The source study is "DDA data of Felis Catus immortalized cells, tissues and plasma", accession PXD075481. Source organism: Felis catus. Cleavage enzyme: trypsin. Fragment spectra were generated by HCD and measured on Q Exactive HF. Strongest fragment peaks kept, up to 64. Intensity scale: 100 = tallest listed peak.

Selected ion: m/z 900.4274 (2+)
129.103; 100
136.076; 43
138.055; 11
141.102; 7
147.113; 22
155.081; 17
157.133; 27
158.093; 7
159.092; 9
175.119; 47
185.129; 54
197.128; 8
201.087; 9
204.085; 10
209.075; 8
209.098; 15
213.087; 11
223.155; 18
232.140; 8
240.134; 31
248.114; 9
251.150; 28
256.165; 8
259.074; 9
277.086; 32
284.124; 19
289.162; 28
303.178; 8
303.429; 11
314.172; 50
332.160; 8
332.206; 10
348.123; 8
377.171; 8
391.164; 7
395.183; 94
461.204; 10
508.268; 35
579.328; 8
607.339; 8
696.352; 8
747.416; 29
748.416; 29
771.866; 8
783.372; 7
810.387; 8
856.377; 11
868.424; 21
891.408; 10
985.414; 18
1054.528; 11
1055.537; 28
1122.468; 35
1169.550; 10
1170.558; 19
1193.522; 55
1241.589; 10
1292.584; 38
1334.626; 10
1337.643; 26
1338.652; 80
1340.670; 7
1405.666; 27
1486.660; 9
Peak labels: 175.119 [y1], 696.352 [y5], 856.377 [y6], 985.414 [y7], 1122.468 [y8], 1193.522 [y9], 1292.584 [y10], 1405.666 [y11], 771.866 [y12++], 395.183 [b3], 508.268 [b4], 607.339 [b5], 158.093 [y1-NH3], 377.171 [b3-H2O], 136.076 [Y immonium], 159.092 [W immonium]
Candidates, best first: {"AWHLVAHEC(cam)PNYFR": "confident"}
Theoretical neutral mass: 1798.8362 Da
Mass error: +2.3 ppm
Intensity explained: 33%
Bond coverage: 9 of 13
Neutral mass: 1798.840 Da
Residues whose order the peaks leave open: A1-W2, P10-F13